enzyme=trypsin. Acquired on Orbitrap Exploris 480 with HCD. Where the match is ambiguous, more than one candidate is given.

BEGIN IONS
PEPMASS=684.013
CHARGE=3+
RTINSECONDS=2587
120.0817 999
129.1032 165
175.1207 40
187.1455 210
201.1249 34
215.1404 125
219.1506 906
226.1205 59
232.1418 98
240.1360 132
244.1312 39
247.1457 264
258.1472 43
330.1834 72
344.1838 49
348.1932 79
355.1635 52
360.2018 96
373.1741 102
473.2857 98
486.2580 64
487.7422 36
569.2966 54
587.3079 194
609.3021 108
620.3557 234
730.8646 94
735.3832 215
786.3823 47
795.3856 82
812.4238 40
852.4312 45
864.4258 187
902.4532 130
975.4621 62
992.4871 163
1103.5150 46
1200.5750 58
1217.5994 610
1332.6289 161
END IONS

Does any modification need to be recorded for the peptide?
Modifications to report: none.

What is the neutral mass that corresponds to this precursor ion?
It comes to 2049.017 Da, via (m/z − 1.00728) × 3.

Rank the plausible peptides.
FVTLEKDPQQEDFLQGR (confidence 0.99)

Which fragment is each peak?
mz,ion
120.0817,imm(F)
219.1506,a2
1217.5994,y10
247.1457,b2
620.3557,y5
735.3832,y6
187.1455,int TL-CO
864.4258,y7
992.4871,y8
1332.6289,y11
240.1360,int EK-H2O
902.4532,y15^2
215.1404,int TL
609.3021,y10^2
373.1741,int EKD
473.2857,y4
232.1418,y2
360.2018,y3
730.8646,y12^2
795.3856,y13^2
348.1932,b3
330.1834,b3-H2O
486.2580,int LEKD
975.4621,y8-NH3
226.1205,int PQ
1200.5750,y10-NH3
355.1635,int EKD-H2O
344.1838,int TLE
786.3823,y13-H2O^2
1103.5150,y9-NH3
258.1472,int EK
175.1207,y1
244.1312,int KD
487.7422,y8-H2O^2
201.1249,int VT